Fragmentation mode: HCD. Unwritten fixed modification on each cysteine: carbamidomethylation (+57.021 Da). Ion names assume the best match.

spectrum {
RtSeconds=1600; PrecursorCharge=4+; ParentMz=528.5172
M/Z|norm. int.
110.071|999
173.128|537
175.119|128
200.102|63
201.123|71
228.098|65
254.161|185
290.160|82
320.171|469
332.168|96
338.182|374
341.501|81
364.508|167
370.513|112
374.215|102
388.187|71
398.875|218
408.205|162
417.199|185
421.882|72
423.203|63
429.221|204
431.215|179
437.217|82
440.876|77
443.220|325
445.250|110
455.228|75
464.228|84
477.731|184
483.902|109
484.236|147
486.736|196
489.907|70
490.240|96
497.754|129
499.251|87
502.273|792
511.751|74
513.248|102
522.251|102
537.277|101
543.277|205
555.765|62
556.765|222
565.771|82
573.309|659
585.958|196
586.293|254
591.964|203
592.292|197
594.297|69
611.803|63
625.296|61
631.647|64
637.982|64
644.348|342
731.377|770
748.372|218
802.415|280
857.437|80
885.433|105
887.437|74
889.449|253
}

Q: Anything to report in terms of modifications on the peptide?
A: No, none to report.

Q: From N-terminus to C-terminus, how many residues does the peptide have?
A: Peptide length = 22 residues.

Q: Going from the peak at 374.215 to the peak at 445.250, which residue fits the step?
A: Spacing 71.035 -> alanine (A), residue mass 71.037.

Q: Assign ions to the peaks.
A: y1 175.119, y3 374.215, y4 445.250, y5 502.273, y6 573.309, y7 644.348, y8 731.377, y9 802.415, y10 889.449, y19(2+) 887.437, y19(3+) 591.964, b2 201.123, b3 338.182, b11(2+) 543.277, b12(2+) 611.803, b12(3+) 408.205, b13(3+) 437.217, b15(3+) 489.907, b3-H2O 320.171, a2 173.128, internal AQ 200.102, internal PR 254.161, internal PRPGE 537.277, internal PRPGEG 594.297, imm H 110.071, b15(3+) iso1 490.240

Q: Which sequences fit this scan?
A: SLHPRPGEGPGHSASAAGAQAR
Assignment confidence: very strong
Runners-up: -

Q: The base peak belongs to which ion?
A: m/z 110.071 is imm H: the immonium ion of histidine.

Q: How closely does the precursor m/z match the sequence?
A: Against the calculated m/z of 528.5177, the error is -0.9 ppm.